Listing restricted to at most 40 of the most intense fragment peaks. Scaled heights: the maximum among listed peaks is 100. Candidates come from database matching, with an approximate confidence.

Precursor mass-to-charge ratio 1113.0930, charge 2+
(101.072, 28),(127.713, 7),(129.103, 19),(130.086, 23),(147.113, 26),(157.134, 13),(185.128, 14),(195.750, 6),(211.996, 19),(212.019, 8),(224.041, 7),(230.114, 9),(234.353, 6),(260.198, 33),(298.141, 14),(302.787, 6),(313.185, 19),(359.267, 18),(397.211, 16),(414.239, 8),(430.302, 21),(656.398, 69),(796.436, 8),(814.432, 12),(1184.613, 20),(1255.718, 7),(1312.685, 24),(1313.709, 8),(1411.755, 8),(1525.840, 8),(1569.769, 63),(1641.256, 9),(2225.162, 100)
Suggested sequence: ALQTSAELVQAGERDPEAVIK, 99%
Chemical formula: C95H161N27O34 | Monoisotopic mass: 2224.1699 Da | Share of listed intensity explained: 66% | Bond coverage: 10 of 20 | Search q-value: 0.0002 | Protein: Pantothenate synthetase (panC, P52998) | Location: 205-225 | Protein's organism: Bacillus subtilis | Neutral mass: 2224.171 Da | Stretches of unproven order: A1-L2, S5-L8, Q10-D15, P16-E17
Ions assigned: {"y6": 656.398, "b15": 1569.769, "y2": 260.198, "imm. Q": 101.072, "y1": 147.113, "y12": 1312.685, "y1-NH3": 130.086, "y4": 430.302, "y1-H2O": 129.103, "b3": 313.185, "y3": 359.267, "b4-NH3": 397.211, "b2": 185.128, "int PEA": 298.141, "a2": 157.134, "b8": 814.432, "int QT": 230.114, "y13": 1411.755, "b4": 414.239}

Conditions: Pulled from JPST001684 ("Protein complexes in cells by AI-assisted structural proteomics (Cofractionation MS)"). Organism of origin: Bacillus subtilis subsp. subtilis str. 168. The peptides come from proteins digested with trypsin. The instrument was Q Exactive.